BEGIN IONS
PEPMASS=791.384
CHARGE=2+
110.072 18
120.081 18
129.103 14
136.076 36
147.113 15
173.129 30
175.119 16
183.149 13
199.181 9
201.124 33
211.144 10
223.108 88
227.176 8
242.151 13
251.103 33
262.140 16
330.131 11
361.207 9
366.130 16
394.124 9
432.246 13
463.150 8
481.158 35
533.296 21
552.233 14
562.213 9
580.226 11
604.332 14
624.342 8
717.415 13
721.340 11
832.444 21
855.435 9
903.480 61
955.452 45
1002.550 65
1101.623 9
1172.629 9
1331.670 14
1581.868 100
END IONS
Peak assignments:
y1+: 147.113
y2+: 262.140
y3+: 361.207
y4+: 432.246
y5+: 533.296
y6+: 604.332
y7+: 717.415
y8+: 832.444
y9+: 903.480
y10+: 1002.550
y11+: 1101.623
y13+: 1331.670
b2+: 251.103
b3+: 366.130
b4+: 481.158
b5+: 580.226
y1-H2O+: 129.103
b4-H2O+: 463.150
b5-H2O+: 562.213
a2+: 223.108
a5+: 552.233
int. DDV: 330.131
int. YDD: 394.124
immonium Y: 136.076
Call: SYDDVVADLATAVDK - 99%
Elemental formula: C68H108N16O27
Calculated monoisotopic mass: 1580.7570 Da
Intensity explained: 61%
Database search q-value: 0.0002
Neutral mass: 1580.753 Da
Order not fixed by the main ion series: S1-Y2

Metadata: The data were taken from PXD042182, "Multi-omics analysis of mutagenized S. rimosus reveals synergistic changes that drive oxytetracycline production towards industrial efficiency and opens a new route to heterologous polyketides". The sample comes from Streptomyces rimosus subsp. rimosus. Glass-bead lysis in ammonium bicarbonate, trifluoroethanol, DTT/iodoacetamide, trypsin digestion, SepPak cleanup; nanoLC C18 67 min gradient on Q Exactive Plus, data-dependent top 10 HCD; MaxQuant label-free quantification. Sample conditions: material: cells. The digesting enzyme was trypsin. Where isotope peaks gave a fragment's charge, it was converted to its singly charged m/z.